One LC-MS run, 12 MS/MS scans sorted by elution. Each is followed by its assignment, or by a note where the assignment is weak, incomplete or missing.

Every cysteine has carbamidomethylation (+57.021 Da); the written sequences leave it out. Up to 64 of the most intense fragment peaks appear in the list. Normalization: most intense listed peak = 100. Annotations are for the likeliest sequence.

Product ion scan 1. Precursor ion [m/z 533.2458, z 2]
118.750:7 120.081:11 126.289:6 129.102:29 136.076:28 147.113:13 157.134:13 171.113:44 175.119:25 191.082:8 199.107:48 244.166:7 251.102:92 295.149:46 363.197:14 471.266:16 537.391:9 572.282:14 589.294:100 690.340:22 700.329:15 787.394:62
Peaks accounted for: 136.08 imm Y, 171.11 int PT-CO, 175.12 y1, 199.11 int PT, 251.10 a2, 295.15 y5++, 363.20 y3, 589.29 y5, 690.34 y6, 787.39 y7
Best hit: DYPTPETSR 90%
Backbone bonds with an ion: 5 of 8
Order taken from the database: D1-Y2, P5-E6, T7-S8

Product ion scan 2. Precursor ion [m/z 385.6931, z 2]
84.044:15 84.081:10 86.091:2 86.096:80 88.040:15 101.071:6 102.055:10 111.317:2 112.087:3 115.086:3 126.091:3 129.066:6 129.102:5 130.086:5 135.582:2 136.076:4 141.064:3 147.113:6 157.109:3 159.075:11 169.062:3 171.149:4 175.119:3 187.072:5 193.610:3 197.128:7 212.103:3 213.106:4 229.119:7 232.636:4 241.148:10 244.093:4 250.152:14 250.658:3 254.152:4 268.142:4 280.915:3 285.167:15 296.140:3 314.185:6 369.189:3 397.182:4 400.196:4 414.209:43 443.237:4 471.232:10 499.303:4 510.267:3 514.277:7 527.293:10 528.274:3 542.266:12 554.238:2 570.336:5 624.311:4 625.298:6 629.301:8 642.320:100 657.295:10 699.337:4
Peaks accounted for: no assignments
Best hit: unidentified

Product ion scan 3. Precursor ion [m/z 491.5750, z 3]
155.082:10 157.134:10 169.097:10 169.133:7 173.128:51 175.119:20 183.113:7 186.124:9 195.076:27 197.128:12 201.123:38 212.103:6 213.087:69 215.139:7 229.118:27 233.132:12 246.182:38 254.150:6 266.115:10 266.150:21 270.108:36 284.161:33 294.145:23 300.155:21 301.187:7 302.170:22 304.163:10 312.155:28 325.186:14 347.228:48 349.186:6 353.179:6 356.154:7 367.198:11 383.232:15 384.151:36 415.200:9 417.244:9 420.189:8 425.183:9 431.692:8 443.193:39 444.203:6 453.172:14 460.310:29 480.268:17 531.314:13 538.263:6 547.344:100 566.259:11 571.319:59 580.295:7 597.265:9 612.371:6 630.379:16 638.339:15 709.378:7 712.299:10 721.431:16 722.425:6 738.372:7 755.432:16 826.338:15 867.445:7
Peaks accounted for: 175.12 y1, 304.16 y2, 417.24 y3, 453.17 b4, 538.26 a5, 566.26 b5
Best hit: HDEALVNNYLER 35%

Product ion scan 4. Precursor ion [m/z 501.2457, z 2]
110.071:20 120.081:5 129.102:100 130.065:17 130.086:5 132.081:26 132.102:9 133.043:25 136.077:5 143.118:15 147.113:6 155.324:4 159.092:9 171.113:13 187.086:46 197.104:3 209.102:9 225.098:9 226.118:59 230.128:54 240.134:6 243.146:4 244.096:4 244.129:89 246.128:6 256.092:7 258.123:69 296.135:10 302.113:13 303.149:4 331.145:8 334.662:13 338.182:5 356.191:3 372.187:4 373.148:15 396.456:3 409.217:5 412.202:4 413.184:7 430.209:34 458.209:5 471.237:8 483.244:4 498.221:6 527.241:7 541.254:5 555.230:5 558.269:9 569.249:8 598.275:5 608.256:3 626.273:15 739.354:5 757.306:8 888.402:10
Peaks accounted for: no assignments
Best hit: not identified

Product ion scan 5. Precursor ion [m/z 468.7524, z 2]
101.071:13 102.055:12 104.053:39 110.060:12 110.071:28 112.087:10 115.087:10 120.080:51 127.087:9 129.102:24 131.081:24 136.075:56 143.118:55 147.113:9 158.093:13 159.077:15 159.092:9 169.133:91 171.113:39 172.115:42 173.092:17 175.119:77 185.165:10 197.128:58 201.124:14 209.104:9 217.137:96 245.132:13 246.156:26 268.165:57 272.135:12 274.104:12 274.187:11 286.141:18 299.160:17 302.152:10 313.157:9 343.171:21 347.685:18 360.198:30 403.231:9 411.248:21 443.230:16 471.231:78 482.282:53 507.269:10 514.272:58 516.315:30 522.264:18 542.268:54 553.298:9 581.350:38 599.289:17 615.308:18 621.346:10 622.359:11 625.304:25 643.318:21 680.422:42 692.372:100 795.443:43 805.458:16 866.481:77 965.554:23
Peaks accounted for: 102.06 imm E, 104.05 imm M, 112.09 imm R-NH3, 120.08 imm F, 158.09 y1-NH3, 175.12 y1, 217.14 a2, 245.13 b2, 246.16 y2, 302.15 b3, 403.23 y7++, 522.26 y4, 692.37 y6, 805.46 y7
Best hit: MIGIFEAR 80%
Another precursor seems to contribute: RDAQATPVAVADVVAHVR (4+), giving 272.14 b2, 274.19 y2, 343.17 b3, 411.25 y3, 471.23 b4, 482.28 y4, 542.27 b5, 581.35 y5, 643.32 b6, 680.42 y6, 795.44 y7, 866.48 y8, 965.55 y9

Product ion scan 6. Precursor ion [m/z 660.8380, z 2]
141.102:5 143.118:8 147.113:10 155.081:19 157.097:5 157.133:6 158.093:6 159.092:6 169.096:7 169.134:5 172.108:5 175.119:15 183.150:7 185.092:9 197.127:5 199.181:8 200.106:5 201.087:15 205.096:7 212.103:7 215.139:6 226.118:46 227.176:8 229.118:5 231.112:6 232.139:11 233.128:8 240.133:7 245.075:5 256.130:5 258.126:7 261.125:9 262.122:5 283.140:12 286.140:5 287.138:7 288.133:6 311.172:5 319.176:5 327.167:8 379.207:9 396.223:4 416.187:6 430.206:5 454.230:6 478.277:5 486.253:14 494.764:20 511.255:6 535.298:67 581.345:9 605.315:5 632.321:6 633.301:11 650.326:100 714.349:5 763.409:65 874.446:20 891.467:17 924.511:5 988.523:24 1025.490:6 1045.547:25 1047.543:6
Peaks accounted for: no assignments
Best hit: no reliable match

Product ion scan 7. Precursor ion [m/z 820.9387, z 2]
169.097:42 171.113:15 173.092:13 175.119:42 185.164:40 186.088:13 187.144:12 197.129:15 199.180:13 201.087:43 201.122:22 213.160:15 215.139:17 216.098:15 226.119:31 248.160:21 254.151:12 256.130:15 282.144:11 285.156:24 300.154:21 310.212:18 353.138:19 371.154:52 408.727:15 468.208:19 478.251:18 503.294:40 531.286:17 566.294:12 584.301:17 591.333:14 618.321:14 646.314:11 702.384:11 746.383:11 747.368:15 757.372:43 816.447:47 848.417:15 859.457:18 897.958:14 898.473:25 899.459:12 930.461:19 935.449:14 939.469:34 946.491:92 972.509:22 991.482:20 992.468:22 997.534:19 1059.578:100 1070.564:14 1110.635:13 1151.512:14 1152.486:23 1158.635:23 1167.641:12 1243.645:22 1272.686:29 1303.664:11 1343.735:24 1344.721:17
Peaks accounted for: no assignments
Best hit: none found

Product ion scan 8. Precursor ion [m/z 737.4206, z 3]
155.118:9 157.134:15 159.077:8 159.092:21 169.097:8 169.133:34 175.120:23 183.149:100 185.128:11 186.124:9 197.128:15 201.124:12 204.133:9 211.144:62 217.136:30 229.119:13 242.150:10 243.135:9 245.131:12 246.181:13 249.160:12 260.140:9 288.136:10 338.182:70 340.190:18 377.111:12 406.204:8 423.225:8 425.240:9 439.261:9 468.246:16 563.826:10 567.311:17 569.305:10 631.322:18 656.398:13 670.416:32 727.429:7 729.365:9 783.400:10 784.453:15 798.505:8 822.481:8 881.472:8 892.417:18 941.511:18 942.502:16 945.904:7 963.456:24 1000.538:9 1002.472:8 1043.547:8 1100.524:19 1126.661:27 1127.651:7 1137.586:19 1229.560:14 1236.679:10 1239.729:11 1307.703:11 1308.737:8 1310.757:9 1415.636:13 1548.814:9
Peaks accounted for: no assignments
Best hit: unassigned

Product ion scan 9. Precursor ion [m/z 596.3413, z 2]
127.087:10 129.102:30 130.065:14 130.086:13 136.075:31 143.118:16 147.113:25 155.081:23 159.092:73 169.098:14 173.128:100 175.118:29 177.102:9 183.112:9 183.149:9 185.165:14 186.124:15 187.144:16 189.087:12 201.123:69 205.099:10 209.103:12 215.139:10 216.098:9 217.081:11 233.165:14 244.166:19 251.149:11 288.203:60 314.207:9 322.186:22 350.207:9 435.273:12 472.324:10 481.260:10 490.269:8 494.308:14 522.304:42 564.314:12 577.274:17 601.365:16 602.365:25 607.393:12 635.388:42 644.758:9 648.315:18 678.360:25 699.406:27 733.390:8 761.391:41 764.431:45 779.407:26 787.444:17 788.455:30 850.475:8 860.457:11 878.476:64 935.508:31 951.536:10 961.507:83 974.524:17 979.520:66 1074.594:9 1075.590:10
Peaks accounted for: no assignments
Best hit: none found

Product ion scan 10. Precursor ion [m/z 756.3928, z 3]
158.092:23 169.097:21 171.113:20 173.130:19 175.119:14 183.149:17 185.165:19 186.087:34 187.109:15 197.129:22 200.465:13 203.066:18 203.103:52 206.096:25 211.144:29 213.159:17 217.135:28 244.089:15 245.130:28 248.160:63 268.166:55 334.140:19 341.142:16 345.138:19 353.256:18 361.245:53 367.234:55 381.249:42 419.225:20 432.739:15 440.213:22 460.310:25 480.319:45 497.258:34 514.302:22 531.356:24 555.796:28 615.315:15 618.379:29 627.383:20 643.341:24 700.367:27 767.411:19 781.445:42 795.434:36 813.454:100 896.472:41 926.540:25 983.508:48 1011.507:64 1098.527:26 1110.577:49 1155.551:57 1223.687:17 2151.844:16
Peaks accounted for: no assignments
Best hit: unknown

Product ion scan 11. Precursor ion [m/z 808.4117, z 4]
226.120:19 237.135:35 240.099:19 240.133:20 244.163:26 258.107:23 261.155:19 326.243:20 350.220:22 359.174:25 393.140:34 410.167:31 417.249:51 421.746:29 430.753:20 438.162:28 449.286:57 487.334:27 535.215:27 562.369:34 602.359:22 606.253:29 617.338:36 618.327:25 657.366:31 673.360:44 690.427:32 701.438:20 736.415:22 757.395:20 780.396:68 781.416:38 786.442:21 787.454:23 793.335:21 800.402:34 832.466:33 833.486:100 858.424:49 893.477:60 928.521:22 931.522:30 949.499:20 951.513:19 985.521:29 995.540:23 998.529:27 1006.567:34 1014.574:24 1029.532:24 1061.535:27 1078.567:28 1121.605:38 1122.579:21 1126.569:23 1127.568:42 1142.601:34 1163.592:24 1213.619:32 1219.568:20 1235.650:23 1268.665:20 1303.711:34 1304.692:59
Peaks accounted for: 237.14 b2, 350.22 b3, 430.75 b8-H2O++, 449.29 b4, 487.33 y4, 562.37 b5, 602.36 y5, 690.43 b6, 701.44 y6, 832.47 y7, 931.52 y8, 1014.57 y9-CH4SO, 1061.54 y18++, 1078.57 y9
Best hit: HVIVLQSTCAPTNDNLM[+15.9949]ELM[+15.9949]VMVDALKR 90%
Backbone bonds with an ion: 12 of 27
Order taken from the database: H1-V2, S7-A10, P11-L19, A25-R28

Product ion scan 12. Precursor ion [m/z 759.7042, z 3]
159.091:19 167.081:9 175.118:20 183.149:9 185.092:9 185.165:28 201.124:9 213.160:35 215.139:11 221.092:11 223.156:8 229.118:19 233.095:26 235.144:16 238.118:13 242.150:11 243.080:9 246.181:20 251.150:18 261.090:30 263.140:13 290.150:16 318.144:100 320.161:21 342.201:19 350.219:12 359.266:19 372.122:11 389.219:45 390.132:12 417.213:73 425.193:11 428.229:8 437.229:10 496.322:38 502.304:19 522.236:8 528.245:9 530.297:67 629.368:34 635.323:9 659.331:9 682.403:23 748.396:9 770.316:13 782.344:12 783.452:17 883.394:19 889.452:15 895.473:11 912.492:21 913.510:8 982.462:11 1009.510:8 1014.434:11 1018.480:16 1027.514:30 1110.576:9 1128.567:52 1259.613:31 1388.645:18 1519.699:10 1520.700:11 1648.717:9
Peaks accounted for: no assignments
Best hit: no peptide assigned

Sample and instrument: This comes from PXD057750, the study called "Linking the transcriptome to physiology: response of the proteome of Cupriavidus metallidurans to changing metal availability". The sample derives from Cupriavidus metallidurans CH34. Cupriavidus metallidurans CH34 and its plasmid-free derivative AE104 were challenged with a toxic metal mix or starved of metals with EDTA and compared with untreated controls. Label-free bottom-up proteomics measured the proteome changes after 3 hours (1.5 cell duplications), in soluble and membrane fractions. Experimental condition: medium: Tris-buffered mineral salt medium with sodium gluconate. The protein sample was treated with trypsin for digestion. MS instrument: Orbitrap Exploris 480 | fragmentation: HCD.